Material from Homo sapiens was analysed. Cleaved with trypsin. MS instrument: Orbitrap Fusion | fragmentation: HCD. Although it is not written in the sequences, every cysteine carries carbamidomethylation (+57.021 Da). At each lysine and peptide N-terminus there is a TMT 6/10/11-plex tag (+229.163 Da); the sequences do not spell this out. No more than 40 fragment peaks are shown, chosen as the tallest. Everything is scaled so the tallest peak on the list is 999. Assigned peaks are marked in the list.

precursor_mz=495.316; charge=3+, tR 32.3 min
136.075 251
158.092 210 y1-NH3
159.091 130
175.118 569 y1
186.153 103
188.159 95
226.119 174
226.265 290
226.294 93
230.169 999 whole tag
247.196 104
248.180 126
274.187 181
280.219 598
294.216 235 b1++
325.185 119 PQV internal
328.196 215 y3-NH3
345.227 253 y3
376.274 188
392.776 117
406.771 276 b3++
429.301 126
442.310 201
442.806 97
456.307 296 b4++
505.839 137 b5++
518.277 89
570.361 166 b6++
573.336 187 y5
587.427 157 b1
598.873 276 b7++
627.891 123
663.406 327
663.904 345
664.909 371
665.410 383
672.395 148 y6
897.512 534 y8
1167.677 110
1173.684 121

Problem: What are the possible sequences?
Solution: KPQVVEGLR (99%)

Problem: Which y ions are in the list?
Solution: y1, y3, y5, y6 and y8.

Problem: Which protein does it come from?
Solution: E3 ubiquitin-protein ligase HERC2 (HERC2, O95714), residues 3247 to 3255.

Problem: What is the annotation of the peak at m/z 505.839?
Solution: m/z 505.839 is labelled b5++, which refers to the first 5 residues (KPQVV), charge 2+.

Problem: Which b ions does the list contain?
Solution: b1, b3, b4, b5, b6 and b7.